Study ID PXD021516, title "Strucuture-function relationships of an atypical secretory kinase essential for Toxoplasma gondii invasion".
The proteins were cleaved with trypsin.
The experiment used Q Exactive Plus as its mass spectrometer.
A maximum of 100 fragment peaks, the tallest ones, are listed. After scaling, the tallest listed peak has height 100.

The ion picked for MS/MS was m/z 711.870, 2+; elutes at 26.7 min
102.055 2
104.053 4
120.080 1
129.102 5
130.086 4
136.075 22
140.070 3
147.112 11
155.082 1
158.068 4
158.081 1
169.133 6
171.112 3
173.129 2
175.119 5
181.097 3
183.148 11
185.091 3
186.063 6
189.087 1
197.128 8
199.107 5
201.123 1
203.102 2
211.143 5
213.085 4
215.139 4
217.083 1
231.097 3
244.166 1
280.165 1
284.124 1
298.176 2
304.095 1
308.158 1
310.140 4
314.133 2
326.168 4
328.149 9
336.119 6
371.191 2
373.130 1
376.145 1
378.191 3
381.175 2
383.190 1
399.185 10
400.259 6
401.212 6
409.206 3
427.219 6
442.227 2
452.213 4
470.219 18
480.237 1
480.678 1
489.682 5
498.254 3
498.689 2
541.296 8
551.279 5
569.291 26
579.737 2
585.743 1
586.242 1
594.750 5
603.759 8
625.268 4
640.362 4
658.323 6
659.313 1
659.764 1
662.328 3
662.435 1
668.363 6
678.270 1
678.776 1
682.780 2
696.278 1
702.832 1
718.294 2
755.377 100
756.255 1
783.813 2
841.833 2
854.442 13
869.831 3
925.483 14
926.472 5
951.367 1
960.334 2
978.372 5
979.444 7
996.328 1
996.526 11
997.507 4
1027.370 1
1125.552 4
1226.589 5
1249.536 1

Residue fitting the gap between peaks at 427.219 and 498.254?
That is a gap of 71.035, so it matches alanine (A) (residue mass 71.037).

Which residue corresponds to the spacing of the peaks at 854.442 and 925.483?
The difference is 71.041, which corresponds to alanine (A), residue mass 71.037.

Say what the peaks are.
175.119 [y1]; 658.323 [y8]; 755.377 [y9]; 378.191 [y9^2]; 854.442 [y10]; 925.483 [y11]; 996.526 [y12]; 1125.552 [y13]; 662.328 [y15^2]; 197.128 [b2]; 298.176 [b3]; 427.219 [b4]; 498.254 [b5]; 569.291 [b6]; 668.363 [b7]; 280.165 [b3-H2O]; 409.206 [b4-H2O]; 480.237 [b5-H2O]; 551.279 [b6-H2O]; 169.133 [a2]; 541.296 [a6]; 640.362 [a7]; 155.082 [internal PG]; 171.112 [internal AV]; 181.097 [internal PT-H2O]; 199.107 [internal PT]; 203.102 [internal TE-CO]; 213.085 [internal TE-H2O]; 231.097 [internal TE]; 310.140 [internal PTE-H2O]; 328.149 [internal PTE]; 371.191 [internal EAAV]; 399.185 [internal PTEA]; 102.055 [Imm-E]

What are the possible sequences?
VPTEAAVPGGSAGPGR
Match confidence: high

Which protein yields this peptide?
Uncharacterized protein (TGGT1_240980, S7URE9), residues 436 to 451.

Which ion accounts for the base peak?
That's y9 at m/z 755.377, in other words the last 9 residues (PGGSAGPGR), charge 1+.

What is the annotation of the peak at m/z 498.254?
m/z 498.254 is labelled b5, which refers to the first 5 residues (VPTEA), charge 1+.

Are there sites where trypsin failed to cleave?
It has none.